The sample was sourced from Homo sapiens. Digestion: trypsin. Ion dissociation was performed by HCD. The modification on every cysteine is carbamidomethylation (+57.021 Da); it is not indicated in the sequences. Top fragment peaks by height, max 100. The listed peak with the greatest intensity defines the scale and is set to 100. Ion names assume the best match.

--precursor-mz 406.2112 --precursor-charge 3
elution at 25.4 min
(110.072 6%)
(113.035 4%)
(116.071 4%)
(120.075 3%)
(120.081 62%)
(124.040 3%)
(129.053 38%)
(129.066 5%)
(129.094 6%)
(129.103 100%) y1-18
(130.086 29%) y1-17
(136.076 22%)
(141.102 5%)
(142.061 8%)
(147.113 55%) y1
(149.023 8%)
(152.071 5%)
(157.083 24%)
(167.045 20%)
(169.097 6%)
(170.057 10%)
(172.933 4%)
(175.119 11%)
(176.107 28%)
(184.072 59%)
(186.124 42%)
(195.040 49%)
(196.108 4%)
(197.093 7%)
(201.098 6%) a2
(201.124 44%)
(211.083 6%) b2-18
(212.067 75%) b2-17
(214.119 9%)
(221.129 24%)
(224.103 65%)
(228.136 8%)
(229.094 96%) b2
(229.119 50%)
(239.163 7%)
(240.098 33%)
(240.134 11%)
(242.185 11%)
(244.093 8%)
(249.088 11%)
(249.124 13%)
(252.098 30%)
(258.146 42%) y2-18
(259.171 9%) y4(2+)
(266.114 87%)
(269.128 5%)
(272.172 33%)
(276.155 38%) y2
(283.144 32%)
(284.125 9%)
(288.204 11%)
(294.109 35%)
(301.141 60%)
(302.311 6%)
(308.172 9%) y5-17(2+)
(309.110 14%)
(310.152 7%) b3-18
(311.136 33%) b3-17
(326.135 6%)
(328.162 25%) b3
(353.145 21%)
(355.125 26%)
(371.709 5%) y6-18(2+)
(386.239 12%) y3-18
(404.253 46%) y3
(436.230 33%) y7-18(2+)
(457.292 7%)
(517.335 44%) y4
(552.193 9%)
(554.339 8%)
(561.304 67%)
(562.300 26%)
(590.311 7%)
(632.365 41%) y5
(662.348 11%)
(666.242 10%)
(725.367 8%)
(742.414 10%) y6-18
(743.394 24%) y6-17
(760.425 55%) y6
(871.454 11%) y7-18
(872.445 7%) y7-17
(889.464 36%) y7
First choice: NNVEQDLKEK, 99%
Calculated monoisotopic mass: 1215.6095 Da
Error: +1.8 ppm
Backbone bonds with an ion: 8 of 9
Source protein: Epidermal growth factor receptor substrate 15 (EPS15, P42566)
Protein positions: 350-359
Taxon: Homo sapiens
Order not shown by the fragments: none